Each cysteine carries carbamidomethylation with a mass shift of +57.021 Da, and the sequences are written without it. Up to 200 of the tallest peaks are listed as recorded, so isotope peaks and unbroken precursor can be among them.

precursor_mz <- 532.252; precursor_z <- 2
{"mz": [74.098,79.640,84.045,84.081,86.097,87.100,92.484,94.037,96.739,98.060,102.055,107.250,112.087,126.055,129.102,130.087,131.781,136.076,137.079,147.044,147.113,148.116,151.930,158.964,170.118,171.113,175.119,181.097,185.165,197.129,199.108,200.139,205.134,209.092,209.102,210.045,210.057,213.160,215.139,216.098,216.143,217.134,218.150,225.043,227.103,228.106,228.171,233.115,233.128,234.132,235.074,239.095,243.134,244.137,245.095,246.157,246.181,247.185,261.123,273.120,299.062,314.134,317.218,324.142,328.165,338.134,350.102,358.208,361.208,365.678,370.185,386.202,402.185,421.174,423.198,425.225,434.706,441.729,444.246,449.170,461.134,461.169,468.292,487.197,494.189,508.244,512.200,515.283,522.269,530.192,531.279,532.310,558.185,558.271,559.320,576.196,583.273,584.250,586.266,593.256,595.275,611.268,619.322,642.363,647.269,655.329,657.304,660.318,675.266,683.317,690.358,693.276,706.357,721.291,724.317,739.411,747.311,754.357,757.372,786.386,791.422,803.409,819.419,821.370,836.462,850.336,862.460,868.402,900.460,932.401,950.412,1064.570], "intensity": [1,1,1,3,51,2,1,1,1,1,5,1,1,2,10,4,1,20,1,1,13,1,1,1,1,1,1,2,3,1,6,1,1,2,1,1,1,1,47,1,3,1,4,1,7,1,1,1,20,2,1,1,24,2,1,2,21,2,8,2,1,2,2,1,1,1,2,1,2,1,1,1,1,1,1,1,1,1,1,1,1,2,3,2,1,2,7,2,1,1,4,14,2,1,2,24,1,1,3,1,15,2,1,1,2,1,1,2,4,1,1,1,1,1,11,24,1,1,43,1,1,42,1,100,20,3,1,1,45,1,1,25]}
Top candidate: IEPESM[+15.9949]DVK (0.99)
Modifications: oxidation on M6
Molecular formula: C44H74N10O18S
Theoretical neutral mass: 1062.4903 Da
Matched intensity: 57%
Bonds covered: 8 of 8
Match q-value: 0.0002
Protein match: Putative Copper resistance D domain protein (NCAV_1576, A0A2K5ASY5)
Organism: Candidatus Nitrosocaldus
Observed mass: 1062.489 Da
Residues the ladder does not order: none
Matched peaks: y1 = 147.11; y2 = 246.18; y3 = 361.21; y4 = 508.24; y5 = 595.28; y6 = 724.32; y7 = 821.37; y8 = 950.41; b2 = 243.13; y1-H2O = 129.10; y1-NH3 = 130.09; y2-H2O = 228.17; y4-CH4SO = 444.25; y5-CH4SO = 531.28; y6-CH4SO = 660.32; y7-CH4SO = 757.37; y7-H2O++ = 402.19; y8-H2O = 932.40; a2 = 215.14; int EP-CO = 199.11; int EP-H2O = 209.09; int EP = 227.10; int SM[+15.9949] = 235.07; int PES = 314.13; int SM[+15.9949]D = 350.10; int SM[+15.9949]DV = 449.17; int PESM[+15.9949] = 461.17; int PESM[+15.9949]D = 576.20; int PESM[+15.9949]DV = 675.27; immonium E-H2O = 84.05; immonium K-NH3 = 84.08; immonium L/I = 86.10; immonium E = 102.06; immonium L/I M+1 = 87.10; y1 M+1 = 148.12; a2 M+1 = 216.14; int EP M+1 = 228.11; b2 M+1 = 244.14; y2 M+1 = 247.19

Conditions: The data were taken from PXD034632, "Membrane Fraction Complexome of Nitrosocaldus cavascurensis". organism=Candidatus Nitrosocaldus cavascurensis. Sample details: material: cell membrane fraction; medium: freshwater medium with 1 mM ammonium chloride and 1 mM pyruvate; setting: bioreactor batch culture at 68 °C, pH 7.0; extract: n-dodecyl-beta-D-maltoside solubilized membrane proteins, blue-native PAGE gel bands. The sample was digested using trypsin. MS instrument: Q Exactive HF. Charge deconvolution was applied to those fragments whose charge was readable.